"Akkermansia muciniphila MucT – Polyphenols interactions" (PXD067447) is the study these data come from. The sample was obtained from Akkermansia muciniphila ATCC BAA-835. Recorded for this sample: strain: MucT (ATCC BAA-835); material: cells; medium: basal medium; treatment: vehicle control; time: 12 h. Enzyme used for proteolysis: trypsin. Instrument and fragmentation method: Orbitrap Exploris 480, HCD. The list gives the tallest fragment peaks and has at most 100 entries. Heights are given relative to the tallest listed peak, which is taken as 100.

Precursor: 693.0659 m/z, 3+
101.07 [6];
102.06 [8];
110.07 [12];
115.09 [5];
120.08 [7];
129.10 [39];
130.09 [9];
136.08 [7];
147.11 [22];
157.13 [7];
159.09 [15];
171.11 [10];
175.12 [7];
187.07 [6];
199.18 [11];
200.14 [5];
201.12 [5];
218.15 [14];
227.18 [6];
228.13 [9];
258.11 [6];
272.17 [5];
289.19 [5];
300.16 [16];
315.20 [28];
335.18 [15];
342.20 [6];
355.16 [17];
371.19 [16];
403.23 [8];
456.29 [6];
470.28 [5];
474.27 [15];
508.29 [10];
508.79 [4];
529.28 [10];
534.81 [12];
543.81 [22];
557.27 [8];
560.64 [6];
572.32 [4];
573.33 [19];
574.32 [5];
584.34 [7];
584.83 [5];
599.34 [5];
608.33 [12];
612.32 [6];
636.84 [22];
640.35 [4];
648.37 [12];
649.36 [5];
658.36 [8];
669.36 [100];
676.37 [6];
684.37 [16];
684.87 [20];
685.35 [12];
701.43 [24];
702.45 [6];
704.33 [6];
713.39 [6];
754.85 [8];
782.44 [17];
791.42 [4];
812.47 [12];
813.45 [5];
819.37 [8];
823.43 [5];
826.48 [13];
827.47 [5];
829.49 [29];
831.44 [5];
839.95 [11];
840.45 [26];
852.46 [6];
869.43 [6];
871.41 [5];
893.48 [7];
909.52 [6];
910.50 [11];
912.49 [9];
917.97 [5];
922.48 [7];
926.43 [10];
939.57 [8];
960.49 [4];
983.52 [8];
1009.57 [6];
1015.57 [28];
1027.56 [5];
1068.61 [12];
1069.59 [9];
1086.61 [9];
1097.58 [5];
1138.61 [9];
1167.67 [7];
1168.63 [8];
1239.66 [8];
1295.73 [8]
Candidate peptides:
#1 KKDNLNLIEVQIPAADPAK - 90%
Calculated mass: 2076.1579 Da | Intensity explained: 37% | Bonds covered: 11 of 18 | Residues the ladder does not order: D3-N6, P13-D16
Explained peaks:
imm. Q: 101.07
imm. E: 102.06
b2^2: 129.10
y1-17: 130.09
y1: 147.11
y2-18: 200.14
y2-17: 201.12
y2: 218.15
y3: 315.20
y7^2: 335.18
internal-IEV: 342.20
internal-PAAD: 355.16
b9^2: 534.81
b10^2: 584.34
b11^2: 648.37
y7: 669.36
b6: 713.39
y8: 782.44
b7: 826.48
y9-17: 893.48
y9: 910.50
b8: 939.57
y10: 1009.57
b9: 1068.61
y11: 1138.61
b10: 1167.67
b11: 1295.73